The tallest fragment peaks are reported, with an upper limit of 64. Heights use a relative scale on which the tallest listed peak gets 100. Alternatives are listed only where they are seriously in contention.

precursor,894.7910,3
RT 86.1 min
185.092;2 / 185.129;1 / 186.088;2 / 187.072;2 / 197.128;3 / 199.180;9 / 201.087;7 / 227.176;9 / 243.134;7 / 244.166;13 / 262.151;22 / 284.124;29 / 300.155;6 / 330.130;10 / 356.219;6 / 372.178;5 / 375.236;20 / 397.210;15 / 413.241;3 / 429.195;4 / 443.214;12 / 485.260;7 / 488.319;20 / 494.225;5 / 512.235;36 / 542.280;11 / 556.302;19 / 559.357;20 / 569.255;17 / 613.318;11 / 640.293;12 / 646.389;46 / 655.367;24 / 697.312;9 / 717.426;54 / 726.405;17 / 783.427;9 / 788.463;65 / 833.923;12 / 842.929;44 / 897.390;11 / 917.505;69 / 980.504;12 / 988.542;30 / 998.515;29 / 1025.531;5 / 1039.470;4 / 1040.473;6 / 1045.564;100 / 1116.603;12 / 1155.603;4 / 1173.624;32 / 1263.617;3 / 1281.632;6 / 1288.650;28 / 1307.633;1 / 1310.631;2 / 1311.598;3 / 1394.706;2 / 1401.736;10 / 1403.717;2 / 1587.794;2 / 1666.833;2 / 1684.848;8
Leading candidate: LLEEAVAGSGAPGELDGAGAEAASALLSR
Chance of being right: 99%
Chemical formula: C113H188N32O43
Error: +0.1 ppm
Explained intensity: 90%
Bond coverage: 23 of 28
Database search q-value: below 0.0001
Organism: Mus musculus
Explained peaks:
ion	m/z
internal-AL	185.129
internal-GAG	186.088
internal-GE	187.072
a2	199.180
internal-EA	201.087
b2	227.176
internal-LE	243.134
y2	262.151
internal-PGE	284.124
internal-EAV	300.155
internal-EEA	330.130
b3	356.219
internal-LEE	372.178
y3	375.236
internal-PGEL	397.210
internal-EEAV	429.195
internal-LEEA	443.214
b4	485.260
y4	488.319
internal-PGELD	512.235
b5	556.302
y5	559.357
internal-PGELDG	569.255
y6	646.389
b6	655.367
y7	717.426
b7	726.405
b8	783.427
y8	788.463
y18-H2O^2	833.923
y18^2	842.929
y9	917.505
b11-H2O	980.504
y10	988.542
b11	998.515
y11	1045.564
y12	1116.603
y13-H2O	1155.603
y13	1173.624
b14-H2O	1263.617
b14	1281.632
y14	1288.650
b15	1394.706
y15	1401.736
y17	1587.794
y18-H2O	1666.833
y18	1684.848

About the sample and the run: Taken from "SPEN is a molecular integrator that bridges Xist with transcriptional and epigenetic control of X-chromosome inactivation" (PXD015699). The biological source of the sample is Mus musculus. Sample conditions: material: nuclear extract; extract: GFP-trap immunoprecipitate. The protease used was trypsin. Spectra from Q Exactive HF-X, fragmentation method HCD.